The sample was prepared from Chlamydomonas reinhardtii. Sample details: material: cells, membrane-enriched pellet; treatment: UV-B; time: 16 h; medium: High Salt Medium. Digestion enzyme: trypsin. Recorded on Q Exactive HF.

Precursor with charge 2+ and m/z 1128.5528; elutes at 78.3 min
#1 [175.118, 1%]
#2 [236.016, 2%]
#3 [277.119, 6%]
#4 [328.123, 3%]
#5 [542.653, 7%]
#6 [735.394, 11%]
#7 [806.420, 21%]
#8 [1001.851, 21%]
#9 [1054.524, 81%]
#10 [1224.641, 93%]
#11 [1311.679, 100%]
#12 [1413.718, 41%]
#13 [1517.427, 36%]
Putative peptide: FELPDNQTSGIFTASC[+57.0215]LVTR
P(correct): 0.90
Competing matches: -
Mods: carbamidomethylation on C16
Intensity explained: 74%
Bond coverage: 7 of 19
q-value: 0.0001
Protein: FAD-binding FR-type domain-containing protein (CHLRE_11g481126v5, A0A2K3D8R9)
Location: 77-96
Assigned peaks: 175.118 y1 | 277.119 b2 | 735.394 y6 | 806.420 y7 | 1054.524 y9 | 1224.641 y11 | 1311.679 y12